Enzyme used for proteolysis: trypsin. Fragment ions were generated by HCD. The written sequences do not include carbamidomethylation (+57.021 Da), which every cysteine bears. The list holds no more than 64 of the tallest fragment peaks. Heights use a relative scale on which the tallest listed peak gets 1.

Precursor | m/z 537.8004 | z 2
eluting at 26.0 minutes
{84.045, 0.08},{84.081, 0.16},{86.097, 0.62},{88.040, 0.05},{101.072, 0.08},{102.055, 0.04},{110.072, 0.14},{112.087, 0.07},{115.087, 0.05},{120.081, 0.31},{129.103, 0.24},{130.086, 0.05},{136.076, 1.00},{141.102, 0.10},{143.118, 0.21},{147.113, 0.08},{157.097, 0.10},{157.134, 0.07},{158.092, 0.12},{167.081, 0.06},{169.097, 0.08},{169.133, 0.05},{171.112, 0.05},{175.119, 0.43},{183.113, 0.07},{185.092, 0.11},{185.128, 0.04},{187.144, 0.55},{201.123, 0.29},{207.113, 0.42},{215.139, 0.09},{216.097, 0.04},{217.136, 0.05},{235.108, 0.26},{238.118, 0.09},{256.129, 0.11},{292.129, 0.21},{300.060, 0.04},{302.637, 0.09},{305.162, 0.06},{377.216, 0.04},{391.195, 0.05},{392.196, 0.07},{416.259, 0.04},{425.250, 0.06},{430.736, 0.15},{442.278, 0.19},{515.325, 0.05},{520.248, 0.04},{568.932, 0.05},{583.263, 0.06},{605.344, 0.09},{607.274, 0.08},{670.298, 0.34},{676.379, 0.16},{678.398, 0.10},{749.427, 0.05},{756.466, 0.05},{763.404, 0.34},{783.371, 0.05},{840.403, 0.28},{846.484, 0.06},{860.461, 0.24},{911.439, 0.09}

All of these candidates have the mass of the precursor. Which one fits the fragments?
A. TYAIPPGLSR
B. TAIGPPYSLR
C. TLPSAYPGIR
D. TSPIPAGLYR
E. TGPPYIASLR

Candidate C. Match counts for b and y ions: 1 for A, 1 for B, 8 for C, 2 for D and 2 for E.

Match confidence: very strong
Fragment matches: 86.097: imm L/I, 112.087: imm R-17, 136.076: imm Y, 143.118: internal GI-28, 157.097: internal PS-28, 158.092: y1-17, 167.081: internal PS-18, 171.112: internal GI, 175.119: y1, 185.092: internal PS, 187.144: a2, 215.139: b2, 238.118: internal PSA-18, 256.129: internal PSA, 425.250: y4-17, 430.736: y8(2+), 442.278: y4, 605.344: y5, 676.379: y6, 763.404: y7, 860.461: y8
Looks chimeric with: YAGISTCFR (2+, m/z 537.76): 235.108: b2, 292.129: b3, 583.263: y4, 670.298: y5, 840.403: y7, 911.439: y8